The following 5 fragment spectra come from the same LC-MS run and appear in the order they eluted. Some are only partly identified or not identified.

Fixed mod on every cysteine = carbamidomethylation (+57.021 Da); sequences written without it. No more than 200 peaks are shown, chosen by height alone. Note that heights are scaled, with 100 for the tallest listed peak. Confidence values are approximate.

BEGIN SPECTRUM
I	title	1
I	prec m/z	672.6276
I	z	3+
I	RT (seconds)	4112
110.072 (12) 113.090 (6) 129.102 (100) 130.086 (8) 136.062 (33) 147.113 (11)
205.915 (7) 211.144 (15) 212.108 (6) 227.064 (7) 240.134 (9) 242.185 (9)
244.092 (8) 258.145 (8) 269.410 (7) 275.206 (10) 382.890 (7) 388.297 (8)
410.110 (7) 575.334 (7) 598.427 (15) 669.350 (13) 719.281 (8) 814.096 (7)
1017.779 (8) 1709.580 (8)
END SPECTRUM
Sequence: KES(+79.97)ESEDSSDDEPLIKK - very low, 25%; alternatively KESESEDSS(+79.97)DDEPLIKK - very low, 25%; alternatively KESESEDS(+79.97)SDDEPLIKK - very low, 20%; alternatively KESES(+79.97)EDSSDDEPLIKK - very low, 20%
Peak assignments (top candidate): 129.102 is y1-H2O, 130.086 is y1-NH3, 147.113 is y1, 240.134 is b2-H2O, 258.145 is b2, 275.206 is y2, 388.297 is y3, 598.427 is y5

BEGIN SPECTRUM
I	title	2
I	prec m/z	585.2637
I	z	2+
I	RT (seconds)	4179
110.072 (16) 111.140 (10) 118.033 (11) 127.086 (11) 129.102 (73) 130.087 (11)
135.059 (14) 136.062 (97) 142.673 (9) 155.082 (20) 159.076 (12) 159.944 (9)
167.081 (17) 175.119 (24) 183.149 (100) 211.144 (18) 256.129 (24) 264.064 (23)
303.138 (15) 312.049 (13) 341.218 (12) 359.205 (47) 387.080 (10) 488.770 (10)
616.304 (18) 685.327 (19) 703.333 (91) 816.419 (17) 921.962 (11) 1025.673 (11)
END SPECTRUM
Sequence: TGPLSTSS(+79.97)PSR - low, 60%; alternatively TGPLST(+79.97)SSPSR - very low, 25%; alternatively TGPLSTS(+79.97)SPSR - very low, 15%
Peak assignments (top candidate): 159.076 is b2, 175.119 is y1, 256.129 is b3, 359.205 is y3, 616.304 is y6-H3PO4, 703.333 is y7-H3PO4, 816.419 is y8-H3PO4

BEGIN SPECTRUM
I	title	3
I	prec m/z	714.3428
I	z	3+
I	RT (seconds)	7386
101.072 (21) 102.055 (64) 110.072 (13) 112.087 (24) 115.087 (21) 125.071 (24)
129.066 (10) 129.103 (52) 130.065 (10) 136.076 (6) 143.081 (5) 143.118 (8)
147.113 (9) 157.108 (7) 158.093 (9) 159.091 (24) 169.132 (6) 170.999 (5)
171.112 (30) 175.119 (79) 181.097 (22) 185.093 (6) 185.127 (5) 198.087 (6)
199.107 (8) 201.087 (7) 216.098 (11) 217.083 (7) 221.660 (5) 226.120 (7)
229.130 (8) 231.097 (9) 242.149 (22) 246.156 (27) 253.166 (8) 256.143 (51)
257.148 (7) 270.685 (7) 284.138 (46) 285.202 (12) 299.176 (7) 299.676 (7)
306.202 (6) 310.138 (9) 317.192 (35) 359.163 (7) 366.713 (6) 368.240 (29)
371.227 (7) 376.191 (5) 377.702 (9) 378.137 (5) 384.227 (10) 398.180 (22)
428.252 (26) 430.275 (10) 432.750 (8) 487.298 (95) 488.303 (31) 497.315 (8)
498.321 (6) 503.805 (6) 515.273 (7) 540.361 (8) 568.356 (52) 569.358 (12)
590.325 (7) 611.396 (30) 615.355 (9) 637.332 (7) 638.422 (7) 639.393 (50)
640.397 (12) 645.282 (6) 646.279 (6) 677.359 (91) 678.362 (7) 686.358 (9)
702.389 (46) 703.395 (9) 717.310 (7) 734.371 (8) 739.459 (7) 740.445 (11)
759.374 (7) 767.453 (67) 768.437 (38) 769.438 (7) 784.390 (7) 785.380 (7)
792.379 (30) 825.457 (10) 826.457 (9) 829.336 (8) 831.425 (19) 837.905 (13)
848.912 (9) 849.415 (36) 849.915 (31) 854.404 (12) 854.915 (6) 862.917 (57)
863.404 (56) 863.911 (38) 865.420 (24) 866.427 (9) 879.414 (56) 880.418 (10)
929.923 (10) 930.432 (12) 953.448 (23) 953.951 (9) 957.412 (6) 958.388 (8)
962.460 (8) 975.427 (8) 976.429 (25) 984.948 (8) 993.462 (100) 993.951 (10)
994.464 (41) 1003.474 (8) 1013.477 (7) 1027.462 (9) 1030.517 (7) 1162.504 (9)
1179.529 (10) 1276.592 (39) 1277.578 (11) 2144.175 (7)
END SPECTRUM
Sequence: RKT(+79.97)GTLQPWNSDSTLNSR - low, 50%; alternatively RKTGT(+79.97)LQPWNSDSTLNSR - low, 45%
Peak assignments (top candidate): 101.072 is Imm-Q, 112.087 is Imm-R-NH3, 157.108 is y1-H2O, 158.093 is y1-NH3, 159.091 is Imm-W, 175.119 is y1, 285.202 is b2, 359.163 is y3-NH3, 368.240 is b3-H3PO4, 376.191 is y3, 384.227 is b7-H3PO4 2+, 398.180 is internal PWN, 432.750 is b8-H3PO4 2+, 590.325 is y5, 639.393 is b6-H3PO4, 640.397 is b6-H3PO4 isotope, 677.359 is y6, 678.362 is y6 isotope, 759.374 is y13 2+, 767.453 is b7-H3PO4, 792.379 is y7, 865.420 is b7, 866.427 is b7 isotope, 879.414 is y8, 880.418 is y8 isotope, 975.427 is b17-NH3 2+, 976.429 is y9-NH3, 993.462 is y9, 994.464 is y9 isotope, 1162.504 is y10-NH3, 1179.529 is y10, 1276.592 is y11

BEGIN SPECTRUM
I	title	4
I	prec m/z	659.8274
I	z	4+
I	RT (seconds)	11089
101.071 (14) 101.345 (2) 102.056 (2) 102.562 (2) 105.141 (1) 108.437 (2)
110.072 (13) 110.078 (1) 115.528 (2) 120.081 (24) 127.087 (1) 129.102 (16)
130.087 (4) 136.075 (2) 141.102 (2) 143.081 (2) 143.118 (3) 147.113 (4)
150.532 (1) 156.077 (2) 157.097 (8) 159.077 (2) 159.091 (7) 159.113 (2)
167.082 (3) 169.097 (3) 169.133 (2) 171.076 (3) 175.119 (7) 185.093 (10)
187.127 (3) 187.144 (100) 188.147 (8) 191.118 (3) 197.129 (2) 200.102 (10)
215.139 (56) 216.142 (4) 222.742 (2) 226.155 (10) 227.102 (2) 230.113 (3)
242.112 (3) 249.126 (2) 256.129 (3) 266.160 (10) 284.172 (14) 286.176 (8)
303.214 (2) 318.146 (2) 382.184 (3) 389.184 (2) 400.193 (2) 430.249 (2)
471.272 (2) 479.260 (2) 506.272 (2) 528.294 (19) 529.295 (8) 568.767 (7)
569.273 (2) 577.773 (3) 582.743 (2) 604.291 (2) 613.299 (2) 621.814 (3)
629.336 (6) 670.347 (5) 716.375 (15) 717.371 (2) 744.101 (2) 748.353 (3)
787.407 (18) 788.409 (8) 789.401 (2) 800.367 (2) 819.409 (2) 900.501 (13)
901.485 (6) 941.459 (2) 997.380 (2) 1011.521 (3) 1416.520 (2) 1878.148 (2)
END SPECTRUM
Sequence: TLAPS(+79.97)PKSPGDFTSAAQLASTPFHK - low, 40%; alternatively TLAPSPKS(+79.97)PGDFTSAAQLASTPFHK - very low, 35%; alternatively TLAPSPKSPGDFTS(+79.97)AAQLASTPFHK - very low, 10%; alternatively TLAPSPKSPGDFT(+79.97)SAAQLASTPFHK - very low, 5%
Peak assignments (top candidate): 101.071 is Imm-Q, 110.072 is Imm-H, 120.081 is Imm-F, 129.102 is y1-H2O, 130.087 is y1-NH3, 141.102 is internal AP-CO, 143.081 is internal AA, 147.113 is y1, 157.097 is internal SP-CO, 159.077 is internal SA, 167.082 is internal SP-H2O, 169.097 is internal AP, 185.093 is internal SP, 187.144 is a2, 188.147 is a2 isotope, 197.129 is b2-H2O, 200.102 is internal AQ, 215.139 is b2, 216.142 is b2 isotope, 226.155 is internal PK, 230.113 is internal SAA, 242.112 is internal SPG, 266.160 is y2-H2O, 284.172 is y2, 286.176 is b3, 506.272 is y9-NH3 2+, 528.294 is y4, 529.295 is y4 isotope, 629.336 is y5, 716.375 is y6, 787.407 is y7, 788.409 is y7 isotope, 900.501 is y8, 941.459 is b9-H2O, 1011.521 is y9-NH3

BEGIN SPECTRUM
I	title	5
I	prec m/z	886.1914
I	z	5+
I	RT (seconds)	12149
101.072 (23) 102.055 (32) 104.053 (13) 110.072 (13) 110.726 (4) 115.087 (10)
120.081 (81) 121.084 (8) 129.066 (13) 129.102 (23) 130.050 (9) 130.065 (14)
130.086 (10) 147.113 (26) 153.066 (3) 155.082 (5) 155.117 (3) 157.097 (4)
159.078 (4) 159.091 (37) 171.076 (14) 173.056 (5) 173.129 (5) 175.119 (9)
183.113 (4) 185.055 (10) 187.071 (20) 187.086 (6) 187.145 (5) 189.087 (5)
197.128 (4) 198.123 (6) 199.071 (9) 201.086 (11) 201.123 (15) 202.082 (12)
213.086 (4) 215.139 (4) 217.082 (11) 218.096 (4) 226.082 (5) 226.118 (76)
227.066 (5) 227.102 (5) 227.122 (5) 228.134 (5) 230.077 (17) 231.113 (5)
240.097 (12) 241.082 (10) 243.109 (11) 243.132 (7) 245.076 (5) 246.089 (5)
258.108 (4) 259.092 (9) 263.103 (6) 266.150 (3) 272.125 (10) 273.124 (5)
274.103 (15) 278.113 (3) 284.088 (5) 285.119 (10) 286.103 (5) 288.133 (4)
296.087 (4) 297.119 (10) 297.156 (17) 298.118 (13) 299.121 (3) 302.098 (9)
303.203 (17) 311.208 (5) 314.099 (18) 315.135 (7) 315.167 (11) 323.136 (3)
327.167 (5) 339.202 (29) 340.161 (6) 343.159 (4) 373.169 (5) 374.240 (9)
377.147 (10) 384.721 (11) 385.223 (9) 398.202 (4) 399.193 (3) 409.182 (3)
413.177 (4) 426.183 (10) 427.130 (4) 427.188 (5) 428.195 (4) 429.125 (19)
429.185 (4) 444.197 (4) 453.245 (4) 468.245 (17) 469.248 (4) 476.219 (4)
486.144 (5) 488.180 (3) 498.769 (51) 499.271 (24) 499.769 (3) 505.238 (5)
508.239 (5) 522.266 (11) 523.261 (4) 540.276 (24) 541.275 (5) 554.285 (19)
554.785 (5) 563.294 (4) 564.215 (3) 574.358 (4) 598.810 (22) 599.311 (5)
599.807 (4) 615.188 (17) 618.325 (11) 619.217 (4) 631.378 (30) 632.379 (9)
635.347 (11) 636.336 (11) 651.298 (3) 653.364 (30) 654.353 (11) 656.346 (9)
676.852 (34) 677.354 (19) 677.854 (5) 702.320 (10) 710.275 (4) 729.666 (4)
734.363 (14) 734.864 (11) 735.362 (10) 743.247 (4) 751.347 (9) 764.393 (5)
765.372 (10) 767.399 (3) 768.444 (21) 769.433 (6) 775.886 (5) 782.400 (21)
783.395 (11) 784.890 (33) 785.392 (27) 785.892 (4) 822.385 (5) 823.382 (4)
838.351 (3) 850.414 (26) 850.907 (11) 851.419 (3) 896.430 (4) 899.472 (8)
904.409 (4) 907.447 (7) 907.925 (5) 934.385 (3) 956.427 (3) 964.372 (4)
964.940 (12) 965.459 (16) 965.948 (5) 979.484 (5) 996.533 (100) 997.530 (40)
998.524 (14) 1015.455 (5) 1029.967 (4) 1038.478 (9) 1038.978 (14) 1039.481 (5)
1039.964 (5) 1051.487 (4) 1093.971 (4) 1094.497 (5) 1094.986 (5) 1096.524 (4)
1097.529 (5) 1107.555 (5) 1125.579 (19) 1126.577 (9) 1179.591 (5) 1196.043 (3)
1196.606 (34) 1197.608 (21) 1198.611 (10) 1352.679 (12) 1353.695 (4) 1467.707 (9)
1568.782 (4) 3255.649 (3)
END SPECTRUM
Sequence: LSNPQIEWQNS(+79.97)TIDSEDGEQFDNMTDGVAEPMHGSLAGVK - low, 45%; alternatively LSNPQIEWQNSTIDS(+79.97)EDGEQFDNMTDGVAEPMHGSLAGVK - very low, 30%; alternatively LSNPQIEWQNST(+79.97)IDSEDGEQFDNMTDGVAEPMHGSLAGVK - very low, 20%
Peak assignments (top candidate): 101.072 is Imm-Q, 102.055 is Imm-E, 104.053 is Imm-M, 110.072 is Imm-H, 120.081 is Imm-F, 121.084 is Imm-F isotope, 129.066 is internal AG, 129.102 is y1-H2O, 130.086 is y1-NH3, 147.113 is y1, 157.097 is internal GV, 159.078 is internal GE-CO, 159.091 is Imm-W, 173.056 is internal DG, 173.129 is a2, 183.113 is b2-H2O, 187.071 is internal GE, 187.145 is internal TI-CO, 189.087 is internal SE-CO, 197.128 is internal TI-H2O, 198.123 is internal PQ-CO, 199.071 is internal SE-H2O, 201.086 is internal AE, 201.123 is b2, 202.082 is internal SN, 215.139 is internal TI, 217.082 is internal SE, 218.096 is internal NM-CO, 226.118 is internal PQ, 227.066 is internal ED-H2O, 227.102 is internal EP, 227.122 is internal PQ isotope, 228.134 is internal GVA, 230.077 is internal DN, 240.097 is internal EQ-H2O, 243.109 is internal QN, 243.132 is internal IE, 245.076 is internal ED, 246.089 is internal NM, 258.108 is internal EQ, 263.103 is internal FD, 272.125 is internal DGV, 274.103 is internal TDG, 284.088 is internal EDG-H2O, 297.156 is b3-H2O, 302.098 is internal EDG, 303.203 is y3, 315.167 is b3, 339.202 is internal PQI, 340.161 is internal NPQ, 343.159 is internal DGVA, 373.169 is internal TDGV, 374.240 is y4, 377.147 is internal FDN, 384.721 is y8 2+, 385.223 is y8 2+ isotope, 429.185 is internal WQN, 453.245 is internal NPQI, 468.245 is internal PQIE, 469.248 is internal PQIE isotope, 498.769 is y10 2+, 499.271 is y10 2+ isotope, 499.769 is y10 2+ 2nd isotope, 522.266 is b5-H2O, 523.261 is b5-NH3, 540.276 is b5, 541.275 is b5 isotope, 554.285 is y11-H2O 2+, 554.785 is y11-H2O 2+ isotope, 563.294 is y11 2+, 574.358 is y6, 598.810 is y12 2+, 599.311 is y12 2+ isotope, 631.378 is y7, 632.379 is y7 isotope, 635.347 is b6-H2O, 636.336 is b6-NH3, 653.364 is b6, 676.852 is y14 2+, 677.354 is y14 2+ isotope, 677.854 is y14 2+ 2nd isotope, 734.363 is y15 2+, 734.864 is y15 2+ isotope, 735.362 is y15 2+ 2nd isotope, 764.393 is b7-H2O, 765.372 is b7-NH3, 768.444 is y8, 775.886 is y16-H2O 2+, 782.400 is b7, 784.890 is y16 2+, 785.392 is y16 2+ isotope, 785.892 is y16 2+ 2nd isotope, 850.414 is y17 2+, 899.472 is y9, 907.447 is y18 2+, 956.427 is y19-NH3 2+, 964.940 is y19 2+, 979.484 is y10-NH3, 996.533 is y10, 997.530 is y10 isotope, 1029.967 is y20-NH3 2+, 1038.478 is y20 2+, 1038.978 is y20 2+ isotope, 1039.481 is y20 2+ 2nd isotope, 1096.524 is b9, 1097.529 is b9 isotope, 1107.555 is y11-H2O, 1125.579 is y11, 1126.577 is y11 isotope, 1179.591 is y12-NH3, 1196.606 is y12, 1197.608 is y12 isotope, 1198.611 is y12 2nd isotope, 1352.679 is y14, 1467.707 is y15, 1568.782 is y16

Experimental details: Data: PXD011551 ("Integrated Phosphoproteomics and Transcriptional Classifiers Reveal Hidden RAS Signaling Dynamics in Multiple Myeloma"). The origin of the sample is Homo sapiens. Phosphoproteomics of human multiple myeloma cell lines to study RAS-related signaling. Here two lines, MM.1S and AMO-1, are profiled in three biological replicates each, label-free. The peptides come from proteins digested with trypsin. Tandem mass spectra were obtained on Q Exactive Plus by means of HCD fragmentation.